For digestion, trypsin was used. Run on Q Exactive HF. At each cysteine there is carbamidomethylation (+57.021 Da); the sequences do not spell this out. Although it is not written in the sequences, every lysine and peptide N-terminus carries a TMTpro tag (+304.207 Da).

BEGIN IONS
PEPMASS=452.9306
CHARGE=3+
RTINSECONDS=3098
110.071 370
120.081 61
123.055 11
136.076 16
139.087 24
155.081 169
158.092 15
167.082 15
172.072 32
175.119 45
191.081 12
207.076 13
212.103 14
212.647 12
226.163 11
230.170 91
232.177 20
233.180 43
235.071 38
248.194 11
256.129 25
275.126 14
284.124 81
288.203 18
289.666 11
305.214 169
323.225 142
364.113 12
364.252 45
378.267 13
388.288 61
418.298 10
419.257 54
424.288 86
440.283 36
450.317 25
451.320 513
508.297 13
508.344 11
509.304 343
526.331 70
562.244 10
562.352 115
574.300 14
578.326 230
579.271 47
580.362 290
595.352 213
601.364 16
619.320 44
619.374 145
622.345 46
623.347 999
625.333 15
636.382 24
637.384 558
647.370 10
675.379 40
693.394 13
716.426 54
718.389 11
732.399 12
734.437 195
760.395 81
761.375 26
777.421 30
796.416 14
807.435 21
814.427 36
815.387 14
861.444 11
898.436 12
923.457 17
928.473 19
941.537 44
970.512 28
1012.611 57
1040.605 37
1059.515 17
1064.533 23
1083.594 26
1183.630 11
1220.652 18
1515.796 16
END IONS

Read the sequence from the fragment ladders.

Converting the precursor at m/z 452.9306 (3+) to neutral mass gives 1355.770 Da.

For the y series, read from the C-terminus and start from water plus a proton (19.018):
y1 451.320: +432.302 = K(+304.21)
y2 580.362: +129.042 = E
y3 637.384: +57.022 = G
y4 734.437: +97.053 = P
From the final y ion to the full peptide (MH+): 622.34 = an open gap

The b ladder begins at 1.007 (a proton) and is read from the N-terminus:
b2 509.304: +508.297 = a gap consistent with F + G, after taking off the terminal +304.21
b3 623.347: +114.043 = N
b5 777.421: +154.074 = a gap consistent with G + P
Difference between MH+ less water and the last b ion: 561.35 = a gap consistent with E + K(+304.21)

Result: {508.297}NPGEK, incomplete where a mass is shown.

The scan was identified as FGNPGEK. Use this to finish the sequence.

(+304.21)-FG weighs 508.297, for the gap of 508.297.
Calculated mass 1355.769 Da; observed 1355.770 Da.

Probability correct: 98%
Assigned peaks: 451.32 y1; 226.16 y1++; 580.36 y2; 637.38 y3; 734.44 y4; 509.30 b2; 623.35 b3; 777.42 b5; 562.35 y2-H2O; 619.37 y3-H2O; 716.43 y4-H2O; 760.40 b5-NH3; 424.29 a1; 595.35 a3; 155.08 int(PG); 172.07 int(GN); 212.10 int(NP); 284.12 int(PGE); 120.08 Imm-F; 305.21 tag ion